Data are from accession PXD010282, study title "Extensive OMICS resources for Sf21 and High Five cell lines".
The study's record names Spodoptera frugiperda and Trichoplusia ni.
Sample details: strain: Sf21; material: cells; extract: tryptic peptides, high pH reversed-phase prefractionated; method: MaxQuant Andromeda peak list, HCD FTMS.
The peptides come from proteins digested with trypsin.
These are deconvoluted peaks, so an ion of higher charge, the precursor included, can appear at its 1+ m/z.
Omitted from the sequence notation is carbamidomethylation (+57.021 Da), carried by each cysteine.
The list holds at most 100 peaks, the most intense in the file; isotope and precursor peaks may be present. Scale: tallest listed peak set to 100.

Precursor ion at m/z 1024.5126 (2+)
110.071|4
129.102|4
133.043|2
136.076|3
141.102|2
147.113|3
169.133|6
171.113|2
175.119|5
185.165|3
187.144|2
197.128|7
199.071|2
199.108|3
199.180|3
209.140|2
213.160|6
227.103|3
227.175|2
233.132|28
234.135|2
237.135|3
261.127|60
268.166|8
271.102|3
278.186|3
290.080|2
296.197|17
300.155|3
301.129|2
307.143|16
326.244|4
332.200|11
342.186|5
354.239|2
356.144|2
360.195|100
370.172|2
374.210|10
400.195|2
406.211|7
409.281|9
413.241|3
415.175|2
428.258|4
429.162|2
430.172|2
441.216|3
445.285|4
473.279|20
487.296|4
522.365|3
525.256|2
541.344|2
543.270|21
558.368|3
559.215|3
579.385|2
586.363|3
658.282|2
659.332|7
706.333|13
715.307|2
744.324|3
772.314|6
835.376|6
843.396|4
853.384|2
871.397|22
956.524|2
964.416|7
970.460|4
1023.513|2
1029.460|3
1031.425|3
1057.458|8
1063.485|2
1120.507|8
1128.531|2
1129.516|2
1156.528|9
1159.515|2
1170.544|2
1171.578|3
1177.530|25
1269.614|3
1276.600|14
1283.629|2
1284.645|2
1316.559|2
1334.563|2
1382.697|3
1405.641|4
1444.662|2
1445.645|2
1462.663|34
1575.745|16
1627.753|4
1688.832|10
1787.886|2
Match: M[+15.9949]LVLLGEVGGVEEYHVCK 0.99
Calculated mass: 2047.0118 Da
Share of listed intensity explained: 74%
Bond coverage: 16 of 17
Stretches of unproven order: M1-L2
Peaks accounted for:
  110.07 immonium H
  129.10 y1-H2O
  133.04 immonium C(cam)
  136.08 immonium Y
  147.11 y1
  171.11 LG internal
  185.17 LV-CO internal
  197.13 b2-CH4SO
  199.18 LL-CO internal
  209.14 HV-CO internal
  213.16 LV internal
  227.18 LL internal
  233.13 a2
  234.14 a2 isotope
  237.14 HV internal
  261.13 b2
  296.20 b3-CH4SO
  300.16 LGE internal
  301.13 YH internal
  307.14 y2
  326.24 LVL internal
  332.20 a3
  342.19 b3-H2O
  360.20 b3
  400.20 YHV internal
  406.21 y3
  409.28 b4-CH4SO
  413.24 LLGE internal
  430.17 EYH internal
  445.29 a4
  473.28 b4
  522.37 b5-CH4SO
  525.26 y4-H2O
  543.27 y4
  558.37 a5
  559.22 EEYH internal
  579.39 b6-CH4SO
  586.36 b5
  706.33 y5
  835.38 y6
  964.42 y7
  1063.49 y8
  1120.51 y9
  1159.52 y10-H2O
  1177.53 y10
  1276.60 y11
  1405.64 y12
  1444.66 y13-H2O
  1445.65 y13-NH3
  1462.66 y13
  1575.75 y14
  1688.83 y15
  1787.89 y16